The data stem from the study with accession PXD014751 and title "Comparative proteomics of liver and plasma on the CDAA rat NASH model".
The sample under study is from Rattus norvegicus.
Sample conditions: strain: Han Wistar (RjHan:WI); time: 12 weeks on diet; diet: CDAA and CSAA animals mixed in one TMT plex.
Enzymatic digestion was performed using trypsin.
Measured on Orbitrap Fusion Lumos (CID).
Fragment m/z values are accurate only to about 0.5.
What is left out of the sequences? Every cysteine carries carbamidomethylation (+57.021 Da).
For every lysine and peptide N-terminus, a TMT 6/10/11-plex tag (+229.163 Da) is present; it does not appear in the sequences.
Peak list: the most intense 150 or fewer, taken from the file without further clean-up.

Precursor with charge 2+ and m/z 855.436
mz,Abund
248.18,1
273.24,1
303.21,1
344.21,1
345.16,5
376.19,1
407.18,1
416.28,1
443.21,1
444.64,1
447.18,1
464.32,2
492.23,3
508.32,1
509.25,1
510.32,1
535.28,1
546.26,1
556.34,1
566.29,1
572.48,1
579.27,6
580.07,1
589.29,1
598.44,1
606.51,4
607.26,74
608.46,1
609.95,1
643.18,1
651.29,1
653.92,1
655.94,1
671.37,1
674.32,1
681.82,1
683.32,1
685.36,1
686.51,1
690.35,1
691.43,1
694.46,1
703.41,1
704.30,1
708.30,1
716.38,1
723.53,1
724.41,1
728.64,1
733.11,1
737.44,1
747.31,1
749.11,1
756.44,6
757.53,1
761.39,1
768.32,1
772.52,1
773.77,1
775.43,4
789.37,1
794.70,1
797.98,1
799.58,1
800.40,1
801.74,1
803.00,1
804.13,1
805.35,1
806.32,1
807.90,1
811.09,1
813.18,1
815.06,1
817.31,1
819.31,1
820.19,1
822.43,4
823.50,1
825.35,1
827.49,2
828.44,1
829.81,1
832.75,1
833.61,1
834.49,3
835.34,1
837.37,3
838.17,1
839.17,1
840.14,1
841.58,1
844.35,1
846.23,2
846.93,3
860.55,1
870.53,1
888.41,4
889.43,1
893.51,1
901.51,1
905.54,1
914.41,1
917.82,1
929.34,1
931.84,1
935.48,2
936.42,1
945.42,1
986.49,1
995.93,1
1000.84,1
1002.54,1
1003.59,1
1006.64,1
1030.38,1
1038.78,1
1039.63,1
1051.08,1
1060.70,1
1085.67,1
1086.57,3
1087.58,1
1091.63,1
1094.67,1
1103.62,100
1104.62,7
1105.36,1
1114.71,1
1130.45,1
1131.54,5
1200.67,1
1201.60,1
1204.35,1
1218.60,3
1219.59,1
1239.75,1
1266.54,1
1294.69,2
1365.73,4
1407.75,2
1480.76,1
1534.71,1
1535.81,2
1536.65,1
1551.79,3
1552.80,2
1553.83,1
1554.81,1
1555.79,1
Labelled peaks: y6 (822.43) | y9 +PAI (1103.62) | y10 +D (1218.60) | y11 +F (1365.73) | b1 +D (345.16) | b2 +F (492.23) | b3 +D (607.26) | b5 +PA (775.43) | b6 +I (888.41) | b8 +NE (1131.54) | b9 +Y (1294.69) | b11 +IQ (1535.81) | y9-NH3 (1086.57) | y6 M+1 (823.50) | b6 M+1 (889.43) | y9-NH3 M+1 (1087.58) | y9 M+1 (1104.62) | y10 M+1 (1219.59) | b11 M+1 (1536.65)
Interpretation: DFDPAINEYIQR - 0.99
Mods: only the fixed ones
Matched intensity: 69%
Backbone bonds with an ion: 8 of 11
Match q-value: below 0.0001
Taxon: Rattus norvegicus
Residues the ladder does not order: P4-A5, N7-E8, I10-Q11